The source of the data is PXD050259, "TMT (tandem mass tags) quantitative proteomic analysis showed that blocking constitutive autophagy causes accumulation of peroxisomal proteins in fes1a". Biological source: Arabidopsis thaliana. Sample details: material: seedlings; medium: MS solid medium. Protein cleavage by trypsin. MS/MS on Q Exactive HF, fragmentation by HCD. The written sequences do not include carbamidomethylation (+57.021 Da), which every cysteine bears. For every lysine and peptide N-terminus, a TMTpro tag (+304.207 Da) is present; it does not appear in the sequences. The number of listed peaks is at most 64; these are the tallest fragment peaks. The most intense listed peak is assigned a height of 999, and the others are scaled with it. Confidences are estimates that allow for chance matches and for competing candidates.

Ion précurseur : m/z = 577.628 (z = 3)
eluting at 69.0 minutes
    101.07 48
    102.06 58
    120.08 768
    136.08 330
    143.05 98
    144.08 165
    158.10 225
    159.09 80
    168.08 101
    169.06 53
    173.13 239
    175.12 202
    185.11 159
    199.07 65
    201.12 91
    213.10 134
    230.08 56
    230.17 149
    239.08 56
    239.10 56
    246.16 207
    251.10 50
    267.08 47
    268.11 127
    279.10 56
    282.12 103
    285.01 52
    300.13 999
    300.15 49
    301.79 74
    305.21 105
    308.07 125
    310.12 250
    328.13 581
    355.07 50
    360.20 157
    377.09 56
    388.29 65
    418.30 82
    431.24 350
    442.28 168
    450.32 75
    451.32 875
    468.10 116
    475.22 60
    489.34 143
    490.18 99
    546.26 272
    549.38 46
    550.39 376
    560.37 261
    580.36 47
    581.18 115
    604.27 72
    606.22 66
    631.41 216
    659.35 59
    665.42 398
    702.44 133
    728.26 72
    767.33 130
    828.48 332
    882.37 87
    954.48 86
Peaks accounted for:
- immonium E, 102.06
- immonium F, 120.08
- immonium Y, 136.08
- y1, 175.12
- y2, 246.16
- whole tag, 305.21
- b1, 418.30
- y4, 475.22
- b2, 489.34
- b3, 560.37
- y5, 604.27
- b4, 631.41
- b5, 702.44
- y6, 767.33
- y7, 882.37
ID: IAAAAFDYENDAR (confident)
Matched intensity: 26%
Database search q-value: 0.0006
Protein: AT3g02420/F16B3_5 (At3g02420, Q9M898)
Residues: 14-26
Organism: Arabidopsis thaliana
Stretches of unproven order: N10-D11